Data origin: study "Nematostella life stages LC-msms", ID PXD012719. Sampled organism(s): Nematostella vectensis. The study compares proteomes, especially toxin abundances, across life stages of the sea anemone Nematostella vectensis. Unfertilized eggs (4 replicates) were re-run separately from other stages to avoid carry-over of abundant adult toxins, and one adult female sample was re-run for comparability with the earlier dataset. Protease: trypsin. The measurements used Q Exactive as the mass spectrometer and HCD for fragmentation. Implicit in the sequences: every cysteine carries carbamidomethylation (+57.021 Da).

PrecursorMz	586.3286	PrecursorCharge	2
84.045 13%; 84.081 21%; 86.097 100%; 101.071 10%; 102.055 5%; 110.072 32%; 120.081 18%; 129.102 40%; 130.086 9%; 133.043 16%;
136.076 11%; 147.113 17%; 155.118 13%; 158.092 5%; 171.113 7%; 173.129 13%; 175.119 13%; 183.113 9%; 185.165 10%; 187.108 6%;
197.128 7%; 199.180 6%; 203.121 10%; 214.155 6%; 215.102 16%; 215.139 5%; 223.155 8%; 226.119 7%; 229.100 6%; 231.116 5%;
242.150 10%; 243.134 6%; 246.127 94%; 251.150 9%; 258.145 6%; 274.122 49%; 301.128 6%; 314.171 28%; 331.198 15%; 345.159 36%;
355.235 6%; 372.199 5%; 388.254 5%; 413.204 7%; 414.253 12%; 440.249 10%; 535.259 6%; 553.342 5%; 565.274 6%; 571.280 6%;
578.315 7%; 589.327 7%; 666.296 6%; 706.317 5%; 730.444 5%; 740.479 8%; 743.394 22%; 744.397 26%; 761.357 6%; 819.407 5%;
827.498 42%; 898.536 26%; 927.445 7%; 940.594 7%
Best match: CLAPTLQLQK, confident, 99%
PTMs: only the fixed ones | Molecular formula: C51H90N14O15S | Error: -0.4 ppm | Explained intensity: 57% | Cleavages seen: 5 of 9 | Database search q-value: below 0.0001 | Neutral mass: 1170.643 Da
Interpreted peaks:
- 147.113: y1
- 388.254: y3
- 730.444: y6
- 827.498: y7
- 414.253: y7^2
- 898.536: y8
- 274.122: b2
- 345.159: b3
- 129.102: y1-18
- 130.086: y1-17
- 258.145: y2-17
- 133.043: a1
- 246.127: a2
- 197.128: internal TL-18
- 214.155: internal LQ-28
- 215.139: internal TL
- 242.150: internal LQ
- 355.235: internal LQL
- 440.249: internal PTLQ
- 84.045: imm(Q-17)
- 84.081: imm(K-17)
- 86.097: imm(L/I)
- 101.071: imm(Q)